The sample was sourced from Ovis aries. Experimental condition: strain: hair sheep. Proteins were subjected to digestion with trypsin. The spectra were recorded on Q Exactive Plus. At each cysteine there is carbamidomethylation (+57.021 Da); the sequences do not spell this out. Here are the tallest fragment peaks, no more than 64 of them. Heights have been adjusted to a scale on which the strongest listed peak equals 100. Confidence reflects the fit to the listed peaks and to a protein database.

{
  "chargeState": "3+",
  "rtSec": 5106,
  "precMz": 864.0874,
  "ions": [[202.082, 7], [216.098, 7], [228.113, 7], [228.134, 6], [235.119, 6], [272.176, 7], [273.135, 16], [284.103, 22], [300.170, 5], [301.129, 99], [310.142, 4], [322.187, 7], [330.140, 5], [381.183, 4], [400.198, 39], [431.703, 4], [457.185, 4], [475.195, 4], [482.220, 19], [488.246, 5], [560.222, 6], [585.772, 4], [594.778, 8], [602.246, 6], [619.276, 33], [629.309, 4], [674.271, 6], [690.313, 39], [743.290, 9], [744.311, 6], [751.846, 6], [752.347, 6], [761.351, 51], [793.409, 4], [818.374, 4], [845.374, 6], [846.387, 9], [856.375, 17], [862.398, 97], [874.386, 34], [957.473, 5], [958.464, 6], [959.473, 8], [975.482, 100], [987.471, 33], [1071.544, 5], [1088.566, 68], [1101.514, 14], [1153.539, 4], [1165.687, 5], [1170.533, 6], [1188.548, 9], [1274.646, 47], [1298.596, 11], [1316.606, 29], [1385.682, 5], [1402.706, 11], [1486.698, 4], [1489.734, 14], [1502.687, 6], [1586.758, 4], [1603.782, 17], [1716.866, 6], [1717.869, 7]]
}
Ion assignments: y2 322.19, y3 482.22, y4 619.28, y4++ 310.14, y5 690.31, y6 761.35, y6++ 381.18, y7 862.40, y7++ 431.70, y8 975.48, y8++ 488.25, y9 1088.57, y10 1274.65, y11 1402.71, y12 1489.73, y13 1603.78, y14 1716.87, b2 301.13, b3 400.20, b6 674.27, b8 874.39, b9 987.47, b10 1101.51, b11 1188.55, b11++ 594.78, b12 1316.61, b13 1502.69, b13++ 751.85, y4-NH3 602.25, y7-NH3 845.37, y8-H2O 957.47, y8-NH3 958.46, y9-NH3 1071.54, y10-NH3++ 629.31, y11-NH3 1385.68, y13-NH3 1586.76, b7-H2O 743.29, b8-H2O 856.38, b11-H2O 1170.53, b11-H2O++ 585.77, b12-H2O 1298.60, a2 273.14, a9 959.47, NS internal 202.08, SQ internal 216.10, LN internal 228.13, WL-CO internal 272.18, WL internal 300.17, NSQ internal 330.14, b13++ isotope 752.35, y14 isotope 1717.87
Candidate sequences:
- YHVCGGSLLNSQWLLTAAHCFR - 0.99
Matched intensity: 92%
Bond coverage: 16 of 21
Measured neutral mass: 2589.240 Da